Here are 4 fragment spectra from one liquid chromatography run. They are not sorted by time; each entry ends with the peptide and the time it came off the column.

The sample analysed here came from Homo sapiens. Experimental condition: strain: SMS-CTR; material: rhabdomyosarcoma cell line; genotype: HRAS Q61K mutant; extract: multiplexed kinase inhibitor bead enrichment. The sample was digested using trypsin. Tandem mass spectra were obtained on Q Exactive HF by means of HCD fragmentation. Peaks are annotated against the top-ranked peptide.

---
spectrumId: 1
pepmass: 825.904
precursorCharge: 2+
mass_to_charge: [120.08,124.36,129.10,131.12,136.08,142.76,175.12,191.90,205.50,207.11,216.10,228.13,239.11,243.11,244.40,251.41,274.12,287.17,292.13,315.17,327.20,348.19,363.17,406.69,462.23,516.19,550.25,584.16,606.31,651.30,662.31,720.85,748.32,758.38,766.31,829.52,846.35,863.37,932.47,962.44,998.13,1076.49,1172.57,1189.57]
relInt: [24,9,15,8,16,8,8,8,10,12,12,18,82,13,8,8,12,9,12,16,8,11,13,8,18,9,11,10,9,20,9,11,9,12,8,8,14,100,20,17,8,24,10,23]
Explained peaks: 348.19 is y3 +NSK | 550.25 is y5 +SD | 651.30 is y6 +T | 766.31 is y7 +D | 863.37 is y8 +P | 962.44 is y9 +V | 1076.49 is y10 +N | 1189.57 is y11 +L | 292.13 is b3 +FSG | 363.17 is b4 +A | 462.23 is b5 +V | 129.10 is y1-H2O | 748.32 is y7-H2O | 846.35 is y8-NH3 | 274.12 is b3-H2O | 207.11 is a2 | 216.10 is int(SGA) | 228.13 is int(LN) | 315.17 is int(SGAV) | 327.20 is int(VLN) | 516.19 is int(PDTSD) | 120.08 is imm(F)
Sequences that fit:
1. FSGAVLNVPDTSDNSK [near certain, 99%]
tR = 49.2 min

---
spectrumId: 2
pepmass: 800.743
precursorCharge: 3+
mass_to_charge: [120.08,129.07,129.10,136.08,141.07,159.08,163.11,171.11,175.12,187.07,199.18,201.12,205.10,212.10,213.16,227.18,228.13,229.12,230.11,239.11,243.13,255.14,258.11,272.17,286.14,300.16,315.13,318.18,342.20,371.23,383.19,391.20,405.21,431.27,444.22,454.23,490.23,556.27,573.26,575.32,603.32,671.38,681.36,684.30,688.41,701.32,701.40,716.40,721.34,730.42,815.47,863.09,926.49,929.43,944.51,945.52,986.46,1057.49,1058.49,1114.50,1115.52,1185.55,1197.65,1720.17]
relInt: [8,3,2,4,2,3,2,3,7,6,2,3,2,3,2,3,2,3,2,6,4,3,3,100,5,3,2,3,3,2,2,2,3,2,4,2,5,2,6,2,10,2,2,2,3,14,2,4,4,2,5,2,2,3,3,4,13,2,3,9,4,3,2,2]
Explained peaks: 175.12 is y1 +R | 272.17 is y2 +P | 444.22 is y4 +GD | 573.26 is y5 +E | 701.32 is y6 +Q | 929.43 is y8 +EV | 986.46 is y9 +G | 1057.49 is y10 +A | 1114.50 is y11 +G | 1185.55 is y12 +A | 171.11 is b2 +LG | 286.14 is b3 +D | 490.23 is b5 +FG | 603.32 is b6 +L | 716.40 is b7 +L | 815.47 is b8 +V | 944.51 is b9 +E | 255.14 is y2-NH3 | 684.30 is y6-NH3 | 926.49 is b9-H2O | 1197.65 is b12-H2O | 575.32 is a6 | 688.41 is a7 | 129.07 is int(AG) | 141.07 is int(GT-H2O) | 159.08 is int(GT) | 187.07 is int(GE) | 199.18 is int(LL-CO) | 201.12 is int(VE-CO) | 205.10 is int(FG) | 212.10 is int(GTA-H2O) | 213.16 is int(LV) | 227.18 is int(LL) | 228.13 is int(VQ) | 229.12 is int(VE) | 230.11 is int(GTA) | 243.13 is int(EL) | 258.11 is int(QE) | 300.16 is int(ELG) | 315.13 is int(QEG) | 318.18 is int(FGL) | 342.20 is int(LVE) | 431.27 is int(FGLL) | 120.08 is imm(F) | 945.52 is b9 isotope
Sequences that fit:
1. LGDFGLLVELGTAGAGEVQEGDPR [near certain, 99%]
tR = 117.7 min

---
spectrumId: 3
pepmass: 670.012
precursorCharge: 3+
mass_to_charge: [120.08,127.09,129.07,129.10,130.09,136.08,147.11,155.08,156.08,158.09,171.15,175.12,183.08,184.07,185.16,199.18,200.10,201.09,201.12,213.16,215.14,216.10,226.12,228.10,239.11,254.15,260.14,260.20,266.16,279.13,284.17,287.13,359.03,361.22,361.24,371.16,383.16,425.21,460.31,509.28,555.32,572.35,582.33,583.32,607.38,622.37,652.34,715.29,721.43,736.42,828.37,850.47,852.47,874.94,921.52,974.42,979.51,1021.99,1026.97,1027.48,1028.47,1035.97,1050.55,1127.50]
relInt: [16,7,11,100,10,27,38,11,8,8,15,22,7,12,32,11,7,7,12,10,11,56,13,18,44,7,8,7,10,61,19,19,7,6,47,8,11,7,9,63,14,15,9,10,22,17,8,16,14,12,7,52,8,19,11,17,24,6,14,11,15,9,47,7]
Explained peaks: 147.11 is y1 +K | 284.17 is y2 +H | 509.28 is y4 +PQ | 622.37 is y5 +L | 721.43 is y6 +V | 361.22 is y6++ | 921.52 is y8 +AE | 874.94 is y17++ | 260.14 is b2 +MK | 974.42 is b10 | 129.10 is y1-H2O | 130.09 is y1-NH3 | 266.16 is y2-H2O | 226.12 is int(PGA) | 287.13 is int(GATG)
Sequences that fit:
1. MKPGATGESDLAEVLPQHK [near certain, 99%]
tR = 36.7 min

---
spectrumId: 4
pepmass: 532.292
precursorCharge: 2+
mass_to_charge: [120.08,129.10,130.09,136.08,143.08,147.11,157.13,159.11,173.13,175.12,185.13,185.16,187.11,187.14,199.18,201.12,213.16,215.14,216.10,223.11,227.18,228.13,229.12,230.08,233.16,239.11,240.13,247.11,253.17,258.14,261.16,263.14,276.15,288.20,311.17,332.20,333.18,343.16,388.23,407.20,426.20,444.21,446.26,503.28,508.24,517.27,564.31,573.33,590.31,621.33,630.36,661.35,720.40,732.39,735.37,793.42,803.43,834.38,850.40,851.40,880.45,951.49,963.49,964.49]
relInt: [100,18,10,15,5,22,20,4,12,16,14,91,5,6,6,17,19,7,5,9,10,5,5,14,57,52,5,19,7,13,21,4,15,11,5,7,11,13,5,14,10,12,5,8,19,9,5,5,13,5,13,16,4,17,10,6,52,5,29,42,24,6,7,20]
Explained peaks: 147.11 is y1 +K | 276.15 is y2 +E | 333.18 is y3 +G | 446.26 is y4 +L | 503.28 is y5 +G | 590.31 is y6 +S | 661.35 is y7 +A | 732.39 is y8 +A | 803.43 is y9 +A | 261.16 is b2 +FL | 332.20 is b3 +A | 129.10 is y1-H2O | 130.09 is y1-NH3 | 258.14 is y2-H2O | 233.16 is a2 | 216.10 is int(ASG) | 228.13 is int(GLG) | 120.08 is imm(F)
Sequences that fit:
1. FLAAASGLGEK [near certain, 99%]
tR = 34.6 min